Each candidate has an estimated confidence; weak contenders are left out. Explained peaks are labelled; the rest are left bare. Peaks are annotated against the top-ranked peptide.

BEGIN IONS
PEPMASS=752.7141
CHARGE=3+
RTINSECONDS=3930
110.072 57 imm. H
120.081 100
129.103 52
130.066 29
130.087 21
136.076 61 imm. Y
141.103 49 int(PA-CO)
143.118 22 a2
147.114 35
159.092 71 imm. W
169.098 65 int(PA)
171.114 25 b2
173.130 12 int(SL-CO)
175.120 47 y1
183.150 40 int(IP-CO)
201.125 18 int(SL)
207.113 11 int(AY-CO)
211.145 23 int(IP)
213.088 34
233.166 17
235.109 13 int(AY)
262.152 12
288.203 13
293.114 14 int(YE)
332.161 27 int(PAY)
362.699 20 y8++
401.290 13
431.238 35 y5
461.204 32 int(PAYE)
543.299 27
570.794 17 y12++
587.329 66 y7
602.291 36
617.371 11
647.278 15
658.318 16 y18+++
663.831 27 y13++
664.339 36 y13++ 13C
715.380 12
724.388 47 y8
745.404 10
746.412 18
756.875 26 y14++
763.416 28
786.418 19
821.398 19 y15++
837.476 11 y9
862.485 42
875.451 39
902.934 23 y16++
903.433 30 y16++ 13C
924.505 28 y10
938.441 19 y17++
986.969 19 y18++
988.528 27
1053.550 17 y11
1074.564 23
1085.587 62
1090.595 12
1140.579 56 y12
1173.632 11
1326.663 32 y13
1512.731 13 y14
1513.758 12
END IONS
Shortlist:
1. LGIPAYEWWSESLHGVGAAGR - secure
Formula: C104H150N28O29
Cleavages seen: 15 of 20
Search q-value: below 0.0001

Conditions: The protease used was trypsin. Which fragmentation method? HCD.